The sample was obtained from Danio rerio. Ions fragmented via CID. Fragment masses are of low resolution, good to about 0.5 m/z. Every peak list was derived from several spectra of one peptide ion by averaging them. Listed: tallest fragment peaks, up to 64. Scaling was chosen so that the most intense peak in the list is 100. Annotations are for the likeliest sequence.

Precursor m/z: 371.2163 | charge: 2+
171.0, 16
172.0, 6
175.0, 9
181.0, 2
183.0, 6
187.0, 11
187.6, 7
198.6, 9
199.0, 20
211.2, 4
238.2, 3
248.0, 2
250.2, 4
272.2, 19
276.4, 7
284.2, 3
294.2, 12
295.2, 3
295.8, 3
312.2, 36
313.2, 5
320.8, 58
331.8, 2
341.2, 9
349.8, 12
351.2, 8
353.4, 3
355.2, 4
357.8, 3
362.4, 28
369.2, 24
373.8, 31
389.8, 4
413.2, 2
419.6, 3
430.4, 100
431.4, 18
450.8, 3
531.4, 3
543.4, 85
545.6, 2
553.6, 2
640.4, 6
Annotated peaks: y1 +R (175.0) | y4 +GPT (430.4) | y5 +L (543.4) | y5(2+) (272.2) | y6 +P (640.4) | y6(2+) (320.8) | b2 +TP (199.0) | b3 +L (312.2) | b4 +G (369.2) | y3-H2O (355.2) | y4-NH3 (413.2) | b2-H2O (181.0) | b3-H2O (294.2) | b4-H2O (351.2) | a2 (171.0) | a3 (284.2) | a4 (341.2) | precursor-H2O(2+) (362.4) | y4+i (431.4)
ID: TPLGPTR
Match probability: 0.99
Other candidates: nothing close
PTMs: none
Explained intensity: 77%
Order not shown by the fragments: P5-T6